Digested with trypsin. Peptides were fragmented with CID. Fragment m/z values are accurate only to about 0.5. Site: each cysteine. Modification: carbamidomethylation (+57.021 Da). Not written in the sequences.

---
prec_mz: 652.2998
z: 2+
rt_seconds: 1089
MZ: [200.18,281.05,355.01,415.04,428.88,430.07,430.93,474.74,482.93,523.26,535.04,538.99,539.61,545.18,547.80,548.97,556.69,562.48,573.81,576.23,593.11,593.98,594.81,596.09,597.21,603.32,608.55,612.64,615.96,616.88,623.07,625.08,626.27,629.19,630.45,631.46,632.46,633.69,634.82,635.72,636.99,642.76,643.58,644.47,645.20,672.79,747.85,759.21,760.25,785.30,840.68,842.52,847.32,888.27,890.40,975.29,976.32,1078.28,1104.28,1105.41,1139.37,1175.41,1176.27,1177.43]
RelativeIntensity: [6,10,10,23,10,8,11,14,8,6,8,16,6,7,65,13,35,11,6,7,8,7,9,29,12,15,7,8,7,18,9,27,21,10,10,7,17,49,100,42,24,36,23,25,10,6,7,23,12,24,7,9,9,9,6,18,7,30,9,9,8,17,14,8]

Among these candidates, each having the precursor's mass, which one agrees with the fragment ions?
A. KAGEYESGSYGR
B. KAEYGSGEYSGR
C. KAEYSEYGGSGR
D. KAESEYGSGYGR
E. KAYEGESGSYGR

Best fit: D

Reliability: 0.99
Interpreted peaks:
- 596.09: y6
- 759.21: y7 +Y
- 888.27: y8 +E
- 975.29: y9 +S
- 1104.28: y10 +E
- 1175.41: y11 +A
- 200.18: b2 +KA
- 545.18: b5 +ESE
- 597.21: y6 isotope
- 760.25: y7 isotope
- 976.32: y9 isotope
- 1176.27: y11 isotope